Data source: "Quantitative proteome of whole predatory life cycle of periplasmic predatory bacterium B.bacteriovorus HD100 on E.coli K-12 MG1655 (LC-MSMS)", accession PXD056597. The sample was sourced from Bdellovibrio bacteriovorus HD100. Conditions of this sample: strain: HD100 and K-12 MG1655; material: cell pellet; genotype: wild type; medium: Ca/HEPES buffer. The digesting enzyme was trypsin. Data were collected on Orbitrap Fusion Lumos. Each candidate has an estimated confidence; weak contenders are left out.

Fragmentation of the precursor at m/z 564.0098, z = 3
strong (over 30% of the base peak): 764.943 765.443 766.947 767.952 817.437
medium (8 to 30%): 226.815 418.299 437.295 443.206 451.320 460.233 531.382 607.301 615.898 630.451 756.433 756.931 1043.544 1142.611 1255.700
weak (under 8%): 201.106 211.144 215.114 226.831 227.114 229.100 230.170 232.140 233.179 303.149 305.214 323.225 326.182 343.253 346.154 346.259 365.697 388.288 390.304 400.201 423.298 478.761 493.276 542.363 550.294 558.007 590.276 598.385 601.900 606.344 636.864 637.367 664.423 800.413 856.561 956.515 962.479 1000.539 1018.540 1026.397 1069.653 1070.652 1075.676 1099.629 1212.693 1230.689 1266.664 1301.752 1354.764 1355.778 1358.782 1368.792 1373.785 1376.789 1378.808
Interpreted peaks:
215.114	y2-NH3
232.140	y2
305.214	whole tag
346.154	y3-NH3
390.304	a1
418.299	b1
437.295	b5++
443.206	y4-NH3
460.233	y4
478.761	y8-NH3++
531.382	b2
542.363	b7++
558.007	parent-H2O+++
590.276	y5-NH3
607.301	y5
615.898	b8++
630.451	b3
636.864	y11++
637.367	y11++ isotope
664.423	b9++
800.413	y7-NH3
817.437	y7
856.561	b5-NH3
956.515	y8-NH3
1043.544	y9-NH3
1142.611	y10-NH3
1255.700	y11-NH3
ID: (tmtpro)-LLVSRPIFPMGR [secure, 99%]
Error: -0.5 ppm | Order not fixed by the main ion series: S4-R5, P6-I7, G11-R12